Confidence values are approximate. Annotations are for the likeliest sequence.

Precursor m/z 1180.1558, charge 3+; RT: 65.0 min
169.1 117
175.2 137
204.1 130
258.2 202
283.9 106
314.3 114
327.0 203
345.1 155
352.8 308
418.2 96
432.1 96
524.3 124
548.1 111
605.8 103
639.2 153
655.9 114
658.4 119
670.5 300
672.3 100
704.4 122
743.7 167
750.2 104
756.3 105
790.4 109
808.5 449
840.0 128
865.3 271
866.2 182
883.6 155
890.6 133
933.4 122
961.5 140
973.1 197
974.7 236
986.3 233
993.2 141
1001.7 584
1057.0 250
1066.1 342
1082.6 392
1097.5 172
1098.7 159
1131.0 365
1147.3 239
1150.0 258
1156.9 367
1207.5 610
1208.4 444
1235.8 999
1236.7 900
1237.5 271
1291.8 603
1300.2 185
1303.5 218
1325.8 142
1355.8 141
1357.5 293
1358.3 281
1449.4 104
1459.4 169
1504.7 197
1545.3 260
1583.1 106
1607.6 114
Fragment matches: {"y3 +RSR": 418.2, "y6 +NGD": 704.4, "y6^2": 352.8, "y10^2": 605.8, "y11^2 +E": 670.5, "y13^2 +EF": 808.5, "y16^2 +TDL": 973.1, "y18^2 +EG": 1066.1, "y21^2 +PSV": 1207.5, "y22^2 +G": 1235.8, "y23^2 +Q": 1300.2, "y24^2 +N": 1357.5, "y28^2": 1545.3, "y18-18^2": 1057.0, "y20-18^2": 1150.0, "b3-18": 258.2, "b4-18": 345.1, "b5-18": 432.1, "a12": 1097.5, "y1 or b2": 175.2, "y17^2 or y27^3": 1001.7}
Interpretation: SSTSSSSSDNQGPSVEGTDLEFEDFEDNGDRSR 99%
PTMs: none; Calculated mass: 3537.4524 Da; Error: -1.9 ppm; Measured neutral mass: 3537.446 Da; Residues the ladder does not order: S1-S5, S6-D9, P13-V15, E16-G17, T18-L20, E21-F22, D24-D27, N28-D30, R31-R33

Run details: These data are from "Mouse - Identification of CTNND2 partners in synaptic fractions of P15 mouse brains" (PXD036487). Organism of origin: Mus musculus. Peptides were produced with trypsin as the protease. Spectra from Orbitrap Fusion, fragmentation method HCD. Fragment masses are of low resolution, good to about 0.5 m/z.